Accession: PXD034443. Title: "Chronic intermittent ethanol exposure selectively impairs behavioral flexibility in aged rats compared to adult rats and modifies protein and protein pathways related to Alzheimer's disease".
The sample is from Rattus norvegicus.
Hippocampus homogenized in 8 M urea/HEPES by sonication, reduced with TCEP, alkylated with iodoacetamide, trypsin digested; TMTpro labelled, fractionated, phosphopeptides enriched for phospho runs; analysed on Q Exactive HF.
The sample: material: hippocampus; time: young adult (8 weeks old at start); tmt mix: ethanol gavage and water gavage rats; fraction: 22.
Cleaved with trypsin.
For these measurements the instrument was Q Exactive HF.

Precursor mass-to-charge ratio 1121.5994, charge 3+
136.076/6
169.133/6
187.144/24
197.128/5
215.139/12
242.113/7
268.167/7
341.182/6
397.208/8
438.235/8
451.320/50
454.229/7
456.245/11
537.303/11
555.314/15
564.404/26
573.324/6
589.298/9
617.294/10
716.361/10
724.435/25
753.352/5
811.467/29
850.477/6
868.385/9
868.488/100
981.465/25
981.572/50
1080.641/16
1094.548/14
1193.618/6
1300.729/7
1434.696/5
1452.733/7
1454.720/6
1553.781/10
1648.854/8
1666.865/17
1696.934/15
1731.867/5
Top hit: TLTGTVIDSGDGVTHVIPVAEGYVIGSC[Carbamidomethyl]IK[TMTpro], 90%
Mods: carbamidomethylation on C28 and a TMTpro tag on K30; Chemical formula: C142[13C]7H245N35[15N]2O48S; Mass error: -0.0 ppm; Matched intensity: 78%; Taxon: Rattus norvegicus
Marked peaks: 868.49 y5 | 981.57 y6 | 451.32 y1 | 811.47 y4 | 564.40 y2 | 724.44 y3 | 187.14 a2 | 1666.87 b17 | 1080.64 y7 | 1696.93 y13 | 555.31 b6-H2O | 215.14 b2 | 456.25 b5-H2O | 1553.78 b16 | 617.29 internal PVAEGY | 1648.85 b17-H2O | 397.21 internal PVAE | 268.17 internal PVA | 1300.73 y9 | 454.23 internal PVAEG | 850.48 y5-H2O | 1454.72 b15 | 573.32 b6 | 136.08 imm(Y) | 197.13 b2-H2O